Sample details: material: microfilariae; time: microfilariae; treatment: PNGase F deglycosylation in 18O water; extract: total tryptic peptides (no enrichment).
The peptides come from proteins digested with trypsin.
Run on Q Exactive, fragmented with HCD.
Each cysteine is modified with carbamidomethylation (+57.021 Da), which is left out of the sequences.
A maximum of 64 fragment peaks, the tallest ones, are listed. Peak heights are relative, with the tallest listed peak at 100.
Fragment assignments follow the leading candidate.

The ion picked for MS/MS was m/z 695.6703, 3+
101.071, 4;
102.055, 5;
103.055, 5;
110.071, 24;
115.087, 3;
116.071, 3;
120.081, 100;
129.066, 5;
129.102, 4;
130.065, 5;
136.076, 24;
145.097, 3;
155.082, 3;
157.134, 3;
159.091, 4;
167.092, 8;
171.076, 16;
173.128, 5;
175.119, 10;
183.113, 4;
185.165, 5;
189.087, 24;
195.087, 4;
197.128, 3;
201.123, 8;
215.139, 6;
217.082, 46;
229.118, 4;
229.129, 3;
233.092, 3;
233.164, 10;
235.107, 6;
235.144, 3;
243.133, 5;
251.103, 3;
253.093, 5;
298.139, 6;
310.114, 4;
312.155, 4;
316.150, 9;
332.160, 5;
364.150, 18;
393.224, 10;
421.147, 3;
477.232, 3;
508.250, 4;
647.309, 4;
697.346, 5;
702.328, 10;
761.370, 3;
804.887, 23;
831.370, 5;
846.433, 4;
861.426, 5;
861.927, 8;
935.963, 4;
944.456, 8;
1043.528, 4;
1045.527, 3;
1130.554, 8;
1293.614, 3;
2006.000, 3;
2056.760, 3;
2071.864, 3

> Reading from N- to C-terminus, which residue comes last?
R, arginine.

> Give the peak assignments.
120.081 -> immonium F, 217.082 -> b2, 110.071 -> immonium H, 189.087 -> a2, 136.076 -> immonium Y, 804.887 -> y14^2+, 364.150 -> b3, 393.224 -> y3, 702.328 -> y6, 175.119 -> y1, 316.150 -> SEV internal, 944.456 -> y8, 167.092 -> GH-28 internal, 201.123 -> IS internal, 861.927 -> y15^2+ isotope, 1130.554 -> y10, 215.139 -> LE-28 internal, 298.139 -> SEV-18 internal, 102.055 -> immonium E, 831.370 -> y7, 253.093 -> HD internal, 243.133 -> LE internal, 861.426 -> y15^2+, 173.128 -> IS-28 internal, 310.114 -> GHD internal, 508.250 -> y4, 229.118 -> EV internal, 195.087 -> GH internal, 1043.528 -> y9, 183.113 -> IS-18 internal, 647.309 -> y11^2+, 1293.614 -> y11, 761.370 -> y13^2+, 229.129 -> y2-17, 477.232 -> b4, 251.103 -> YS internal, 233.092 -> YS-18 internal

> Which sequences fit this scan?
TDFISEVYSVLEGHDFAR (almost certain)

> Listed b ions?
b2, b3 and b4.

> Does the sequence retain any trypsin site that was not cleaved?
Missed sites: 0.